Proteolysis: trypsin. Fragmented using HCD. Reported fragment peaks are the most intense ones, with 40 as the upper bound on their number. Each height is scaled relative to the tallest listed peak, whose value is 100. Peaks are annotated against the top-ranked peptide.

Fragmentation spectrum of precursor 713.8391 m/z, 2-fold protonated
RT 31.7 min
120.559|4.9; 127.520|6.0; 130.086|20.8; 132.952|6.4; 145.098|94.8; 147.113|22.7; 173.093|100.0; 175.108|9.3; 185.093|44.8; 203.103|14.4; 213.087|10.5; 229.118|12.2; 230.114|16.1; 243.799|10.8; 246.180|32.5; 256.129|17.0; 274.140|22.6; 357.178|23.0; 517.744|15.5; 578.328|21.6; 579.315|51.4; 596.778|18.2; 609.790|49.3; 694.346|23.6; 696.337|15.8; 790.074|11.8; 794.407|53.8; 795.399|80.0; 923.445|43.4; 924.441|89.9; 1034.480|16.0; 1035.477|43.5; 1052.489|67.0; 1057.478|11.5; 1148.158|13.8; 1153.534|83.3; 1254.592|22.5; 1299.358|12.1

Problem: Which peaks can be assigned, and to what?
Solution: y1+ +K (147.113), y2+ +V (246.180), y5+ +GFQ[+0.9840] (579.315), y6+ +D (694.346), y7+ +T (795.399), y8+ +E (924.441), y9+ +Q (1052.489), y10+ +T (1153.534), y11+ +T (1254.592), b2+ +TA (173.093), b3+ +T (274.140), y1-NH3+ (130.086), y9-H2O+ (1034.480), y9-NH3+ (1035.477), y9-H2O++ (517.744), b3-H2O+ (256.129), b4-H2O+ (357.178), a2+ (145.098), internal TT-CO (175.108), internal TT-H2O (185.093), internal TT (203.103), internal Q[+0.9840]V (229.118), internal TQ (230.114)

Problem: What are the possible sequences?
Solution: TATTQETDGFQ[+0.9840]VK [strong]; or TATTQ[+0.9840]ETDGFQVK [very weak]

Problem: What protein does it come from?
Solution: SWI/SNF-related matrix-associated actin-dependent regulator of chromatin subfamily D member 1 (SMARCD1, Q96GM5), residues 261 to 273.

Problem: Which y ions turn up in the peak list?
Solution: y1, y2, y5, y6, y7, y8, y9, y10 and y11.

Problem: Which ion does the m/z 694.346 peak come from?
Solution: m/z 694.346 represents y6+, namely the last 6 residues (DGFQVK), charge 1+.